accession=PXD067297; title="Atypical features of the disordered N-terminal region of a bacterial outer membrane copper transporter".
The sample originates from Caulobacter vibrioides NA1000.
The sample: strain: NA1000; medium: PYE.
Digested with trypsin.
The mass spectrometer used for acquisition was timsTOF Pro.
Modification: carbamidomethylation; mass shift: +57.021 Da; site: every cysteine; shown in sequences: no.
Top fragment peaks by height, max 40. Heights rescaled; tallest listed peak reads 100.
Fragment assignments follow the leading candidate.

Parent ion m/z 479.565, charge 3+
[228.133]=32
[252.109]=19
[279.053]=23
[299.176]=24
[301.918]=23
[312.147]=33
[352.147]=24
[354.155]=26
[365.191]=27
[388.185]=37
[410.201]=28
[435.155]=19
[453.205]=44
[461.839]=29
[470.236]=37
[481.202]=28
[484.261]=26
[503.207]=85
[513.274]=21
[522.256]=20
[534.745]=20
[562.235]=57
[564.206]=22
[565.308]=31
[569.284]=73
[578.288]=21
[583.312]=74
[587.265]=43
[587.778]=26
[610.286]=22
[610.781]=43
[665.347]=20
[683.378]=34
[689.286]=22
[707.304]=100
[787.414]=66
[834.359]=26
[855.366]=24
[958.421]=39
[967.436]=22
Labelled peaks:
internal NL: 228.13
b5++: 252.11
b7++: 354.16
internal IHN: 365.19
b4: 388.19
internal DDFG: 435.16
y4-NH3: 453.21
y4: 470.24
b5: 503.21
y5-H2O: 565.31
y5: 583.31
b7-H2O: 689.29
b7: 707.30
y7: 787.41
b9: 967.44
Top hit: GSKDDFGFIHNLS
Confidence in the match: 0.99
Calculated monoisotopic mass: 1435.6732 Da
Backbone bonds with an ion: 6 of 12
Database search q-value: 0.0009
Protein: TonB-dependent outer membrane receptor ChvT (chvT, A0A0H3CCA6)
Organism: Caulobacter vibrioides
Precursor neutral mass: 1435.673 Da
Peptide ends: one end was not made by the enzyme
Order not fixed by the main ion series: G1-D4, H10-S13